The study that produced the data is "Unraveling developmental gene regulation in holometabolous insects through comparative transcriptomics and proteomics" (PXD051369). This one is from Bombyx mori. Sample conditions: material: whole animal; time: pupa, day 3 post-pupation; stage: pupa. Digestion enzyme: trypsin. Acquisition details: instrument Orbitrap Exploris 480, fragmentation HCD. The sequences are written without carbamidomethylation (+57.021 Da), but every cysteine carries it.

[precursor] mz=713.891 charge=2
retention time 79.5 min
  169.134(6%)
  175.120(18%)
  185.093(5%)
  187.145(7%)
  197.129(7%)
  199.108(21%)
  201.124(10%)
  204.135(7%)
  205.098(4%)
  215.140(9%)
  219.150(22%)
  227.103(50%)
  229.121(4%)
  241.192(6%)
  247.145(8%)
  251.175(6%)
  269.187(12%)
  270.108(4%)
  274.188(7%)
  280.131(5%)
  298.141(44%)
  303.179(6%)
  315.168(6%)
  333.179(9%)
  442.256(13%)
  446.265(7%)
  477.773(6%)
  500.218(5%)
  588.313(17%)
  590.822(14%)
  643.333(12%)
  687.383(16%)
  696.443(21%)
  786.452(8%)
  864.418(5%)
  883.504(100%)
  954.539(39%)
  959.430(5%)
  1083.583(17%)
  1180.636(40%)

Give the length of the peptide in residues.
Peptide length = 13 residues.

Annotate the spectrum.
175.120 is y1 | 274.188 is y2 | 588.313 is y5 | 687.383 is y6 | 786.452 is y7 | 883.504 is y8 | 442.256 is y8²⁺ | 954.539 is y9 | 477.773 is y9²⁺ | 1083.583 is y10 | 1180.636 is y11 | 590.822 is y11²⁺ | 247.145 is b2 | 219.150 is a2 | 169.134 is internal PV-CO | 197.129 is internal PV | 199.108 is internal PE-CO | 201.124 is internal EV-CO | 227.103 is internal PE | 229.121 is internal EV | 280.131 is internal PEA-H2O | 298.141 is internal PEA

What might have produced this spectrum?
VFPEAPVVGQEVR
Confidence: 99%
Other contenders: none

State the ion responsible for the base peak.
That peak, m/z 883.504, is y8: the last 8 residues (PVVGQEVR), charge 1+.

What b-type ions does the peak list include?
b2.

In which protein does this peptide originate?
Contactin (A0A8R2ATQ5), residues 480 to 492.

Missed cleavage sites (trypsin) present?
Zero.